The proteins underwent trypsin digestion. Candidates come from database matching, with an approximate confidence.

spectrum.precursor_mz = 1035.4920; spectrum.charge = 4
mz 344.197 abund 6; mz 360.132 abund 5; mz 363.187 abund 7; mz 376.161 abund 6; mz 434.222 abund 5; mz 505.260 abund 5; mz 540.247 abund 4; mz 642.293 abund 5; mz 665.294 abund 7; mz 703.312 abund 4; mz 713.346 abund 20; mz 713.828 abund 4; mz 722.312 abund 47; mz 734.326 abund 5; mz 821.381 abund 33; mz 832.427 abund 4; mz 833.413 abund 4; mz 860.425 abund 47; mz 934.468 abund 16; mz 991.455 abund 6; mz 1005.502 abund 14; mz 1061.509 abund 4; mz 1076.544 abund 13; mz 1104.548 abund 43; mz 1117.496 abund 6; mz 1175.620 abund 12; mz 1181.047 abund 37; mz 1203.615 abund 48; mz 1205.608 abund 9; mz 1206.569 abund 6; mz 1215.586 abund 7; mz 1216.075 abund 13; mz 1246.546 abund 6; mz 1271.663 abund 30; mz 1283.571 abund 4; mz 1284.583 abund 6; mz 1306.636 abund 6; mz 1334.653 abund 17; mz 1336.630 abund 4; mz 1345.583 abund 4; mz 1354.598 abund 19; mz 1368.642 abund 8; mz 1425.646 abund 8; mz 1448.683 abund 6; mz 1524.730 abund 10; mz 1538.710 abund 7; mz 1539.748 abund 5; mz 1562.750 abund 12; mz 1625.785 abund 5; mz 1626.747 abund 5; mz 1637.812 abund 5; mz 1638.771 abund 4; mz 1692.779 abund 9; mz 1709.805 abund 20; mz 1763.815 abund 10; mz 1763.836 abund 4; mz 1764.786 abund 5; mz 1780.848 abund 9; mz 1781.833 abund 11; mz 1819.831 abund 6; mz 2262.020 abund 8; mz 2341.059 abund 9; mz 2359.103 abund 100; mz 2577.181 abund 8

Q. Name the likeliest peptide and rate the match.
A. RLGEQEFPFVMNNFAPPDMVGHTGVYEAAIVGC[Carbamidomethyl]AATDK (99%)

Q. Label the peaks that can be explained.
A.
2359.10: y23
1203.62: b10
860.43: b7
722.31: y7
1104.55: b9
821.38: y8
1709.81: b14
713.35: b6
1334.65: b11
934.47: y9
1005.50: y10
1076.54: y11
1175.62: a10
1562.75: b13
1763.82: b15-NH3
1524.73: y15
2341.06: y23-H2O
1692.78: b14-NH3
1780.85: b15
2262.02: y22
2577.18: y25
1368.64: y13
1215.59: y24^2+
665.29: y6
363.19: y3
1448.68: b12
376.16: internal-NNF
1206.57: y24-H2O^2+
344.20: internal-PFV
360.13: internal-MNN
1625.79: y16
505.26: y5
434.22: y4
540.25: internal-PPDMV
832.43: a7
1336.63: b24^2+
1061.51: y30^3+